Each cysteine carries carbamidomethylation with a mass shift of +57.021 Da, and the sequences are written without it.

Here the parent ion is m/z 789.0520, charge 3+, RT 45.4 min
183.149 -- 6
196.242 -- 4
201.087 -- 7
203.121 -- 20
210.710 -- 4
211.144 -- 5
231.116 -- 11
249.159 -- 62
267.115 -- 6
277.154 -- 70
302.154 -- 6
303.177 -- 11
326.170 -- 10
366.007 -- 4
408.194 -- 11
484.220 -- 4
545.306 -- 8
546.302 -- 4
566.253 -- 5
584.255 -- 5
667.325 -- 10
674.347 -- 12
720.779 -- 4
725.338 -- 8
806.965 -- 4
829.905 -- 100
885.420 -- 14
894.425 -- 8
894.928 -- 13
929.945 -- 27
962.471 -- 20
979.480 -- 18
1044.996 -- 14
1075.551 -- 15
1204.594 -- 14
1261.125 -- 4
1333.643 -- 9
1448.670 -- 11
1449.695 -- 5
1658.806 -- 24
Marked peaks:
| m/z | ion |
|---|---|
| 829.905 | y14++ |
| 277.154 | b2 |
| 249.159 | a2 |
| 929.945 | y16++ |
| 1658.806 | y14 |
| 203.121 | int(MV-CO) |
| 962.471 | y8 |
| 979.480 | y17++ |
| 1075.551 | y9 |
| 1044.996 | y18++ |
| 885.420 | y15-H2O++ |
| 1204.594 | y10 |
| 894.928 | y15++ isotope |
| 674.347 | y6 |
| 408.194 | b3 |
| 303.177 | y3 |
| 1448.670 | y12 |
| 231.116 | int(MV) |
| 667.325 | y11++ |
| 326.170 | int(PLD) |
| 1333.643 | y11 |
| 894.425 | y15++ |
| 545.306 | y5 |
| 201.087 | int(AE) |
| 183.149 | int(PL-CO) |
| 302.154 | int(MVA) |
| 584.255 | int(PLDEE) |
| 211.144 | int(PL) |
Suggested sequence: LYMVAEPLDEELCKEIEAGR (0.99)
Molecular formula: C102H165N25O35S2
Explained intensity: 90%
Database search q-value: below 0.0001
Taxon: Chaetomium thermophilum
Residues whose order the peaks leave open: L1-Y2, P7-L8, C13-K14, I16-E17, A18-R20

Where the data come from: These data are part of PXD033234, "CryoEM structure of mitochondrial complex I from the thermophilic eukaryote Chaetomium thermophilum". The sample was taken from Thermochaetoides thermophila. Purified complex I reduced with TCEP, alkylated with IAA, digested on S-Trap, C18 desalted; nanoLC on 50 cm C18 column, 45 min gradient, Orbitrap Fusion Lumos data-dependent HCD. Experimental condition: material: purified mitochondrial complex I. Digestion was done with trypsin. Spectra were recorded on Orbitrap Fusion Lumos using HCD fragmentation.